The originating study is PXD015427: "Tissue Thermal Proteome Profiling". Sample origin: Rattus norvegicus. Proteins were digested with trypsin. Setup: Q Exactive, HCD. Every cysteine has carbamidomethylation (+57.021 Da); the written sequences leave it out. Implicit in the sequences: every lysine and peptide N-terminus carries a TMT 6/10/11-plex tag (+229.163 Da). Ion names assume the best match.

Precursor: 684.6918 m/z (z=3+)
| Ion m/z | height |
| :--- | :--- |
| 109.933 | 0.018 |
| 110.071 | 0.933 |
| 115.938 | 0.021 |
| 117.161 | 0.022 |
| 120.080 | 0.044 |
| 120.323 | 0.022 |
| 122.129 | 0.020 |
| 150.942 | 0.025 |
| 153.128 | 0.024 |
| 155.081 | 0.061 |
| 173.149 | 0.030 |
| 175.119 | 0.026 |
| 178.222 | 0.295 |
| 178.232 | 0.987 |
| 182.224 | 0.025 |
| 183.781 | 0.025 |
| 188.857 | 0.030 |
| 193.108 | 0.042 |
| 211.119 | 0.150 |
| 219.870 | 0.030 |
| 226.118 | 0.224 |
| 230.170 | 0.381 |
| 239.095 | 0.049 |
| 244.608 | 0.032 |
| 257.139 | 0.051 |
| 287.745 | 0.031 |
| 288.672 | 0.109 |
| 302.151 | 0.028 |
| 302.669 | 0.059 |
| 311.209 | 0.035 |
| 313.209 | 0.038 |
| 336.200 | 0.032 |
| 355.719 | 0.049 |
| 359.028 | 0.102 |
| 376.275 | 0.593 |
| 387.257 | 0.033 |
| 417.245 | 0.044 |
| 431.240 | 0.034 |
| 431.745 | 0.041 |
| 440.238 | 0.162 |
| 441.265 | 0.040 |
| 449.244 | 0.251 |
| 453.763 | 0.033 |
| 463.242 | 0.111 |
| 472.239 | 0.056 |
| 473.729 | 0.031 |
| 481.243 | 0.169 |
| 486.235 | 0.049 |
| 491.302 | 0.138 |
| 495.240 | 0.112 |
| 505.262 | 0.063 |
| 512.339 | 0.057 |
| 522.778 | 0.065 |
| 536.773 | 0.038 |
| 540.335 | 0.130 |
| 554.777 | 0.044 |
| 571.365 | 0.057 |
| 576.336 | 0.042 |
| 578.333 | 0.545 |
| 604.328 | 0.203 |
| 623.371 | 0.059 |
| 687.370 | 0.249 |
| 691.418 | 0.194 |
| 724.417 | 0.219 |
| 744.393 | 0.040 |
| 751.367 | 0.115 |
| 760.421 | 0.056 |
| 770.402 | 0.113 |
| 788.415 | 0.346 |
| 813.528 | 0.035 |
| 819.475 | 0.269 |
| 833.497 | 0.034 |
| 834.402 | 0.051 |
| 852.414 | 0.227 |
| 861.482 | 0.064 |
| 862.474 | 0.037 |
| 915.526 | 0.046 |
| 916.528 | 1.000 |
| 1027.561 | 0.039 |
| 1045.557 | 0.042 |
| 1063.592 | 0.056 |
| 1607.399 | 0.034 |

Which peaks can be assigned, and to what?
376.275	y_1+
491.302	y_2+
578.333	y_3+
691.418	y_4+
819.475	y_6+
916.528	y_7+
1063.592	y_8+
505.262	b_2+
604.328	b_3+
751.367	b_4+
852.414	b_5+
495.240	b_6++
441.265	b_2-CH4SO+
540.335	b_3-CH4SO+
687.370	b_4-CH4SO+
788.415	b_5-CH4SO+
834.402	b_5-H2O+
486.235	b_6-H2O++
576.336	a_3+
155.081	int PG
226.118	int PGA
302.151	int FPG
110.071	imm H
120.080	imm F
230.170	cleaved tag

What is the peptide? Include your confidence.
* M(+15.99)QVM(+15.99)THFPGAISDK, probability 99%

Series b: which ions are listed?
b2, b3, b4, b5 and b6.

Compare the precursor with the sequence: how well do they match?
The calculated value is m/z 684.6935, and the resulting error is -2.4 ppm.

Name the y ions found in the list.
y1, y2, y3, y4, y6, y7 and y8.

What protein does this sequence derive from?
D-beta-hydroxybutyrate dehydrogenase, mitochondrial (Bdh1, P29147), residues 326 to 339.